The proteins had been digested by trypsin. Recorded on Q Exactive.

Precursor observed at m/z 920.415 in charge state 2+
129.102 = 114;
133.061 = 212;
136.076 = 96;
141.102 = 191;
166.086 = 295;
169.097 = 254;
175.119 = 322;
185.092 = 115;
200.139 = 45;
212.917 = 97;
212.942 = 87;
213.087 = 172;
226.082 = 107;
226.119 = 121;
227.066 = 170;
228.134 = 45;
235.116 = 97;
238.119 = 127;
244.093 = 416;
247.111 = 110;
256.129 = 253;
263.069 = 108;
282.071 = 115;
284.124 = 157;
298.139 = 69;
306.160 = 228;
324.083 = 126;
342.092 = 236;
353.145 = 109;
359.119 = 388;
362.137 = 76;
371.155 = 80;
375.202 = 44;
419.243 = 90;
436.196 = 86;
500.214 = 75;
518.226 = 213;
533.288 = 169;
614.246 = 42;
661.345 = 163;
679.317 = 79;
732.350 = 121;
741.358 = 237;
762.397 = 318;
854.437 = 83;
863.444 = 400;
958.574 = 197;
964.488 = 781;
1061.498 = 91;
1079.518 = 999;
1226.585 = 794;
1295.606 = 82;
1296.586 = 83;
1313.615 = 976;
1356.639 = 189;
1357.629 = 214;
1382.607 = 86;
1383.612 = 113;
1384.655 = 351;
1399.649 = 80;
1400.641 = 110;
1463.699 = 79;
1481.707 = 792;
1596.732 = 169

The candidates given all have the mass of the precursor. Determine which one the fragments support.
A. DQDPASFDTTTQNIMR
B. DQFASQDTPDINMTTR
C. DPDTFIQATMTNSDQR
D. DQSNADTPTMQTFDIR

A, sequence DQDPASFDTTTQNIMR. b and y ions matched to peaks: 18 for A, 3 for B, 2 for C and 3 for D.

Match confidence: 99%
Ions assigned: internal PA-CO 141.102, internal PA 169.097, y1 175.119, internal DP-CO 185.092, internal NI-CO 200.139, internal DP 213.087, b2-H2O 226.082, b2-NH3 227.066, internal NI 228.134, internal PAS-H2O 238.119, b2 244.093, internal PAS 256.129, internal DPA 284.124, y2 306.160, b3-NH3 342.092, b3 359.119, internal DPAS 371.155, y3 419.243, internal PASFD 518.226, y4 533.288, b6 614.246, y5 661.345, y13-H2O++ 732.350, y13++ 741.358, y6 762.397, y7 863.444, y8 964.488, y9-H2O 1061.498, y9 1079.518, y10 1226.585, y11-H2O 1295.606, y11-NH3 1296.586, y11 1313.615, y12 1384.655, y13-H2O 1463.699, y13 1481.707, y14 1596.732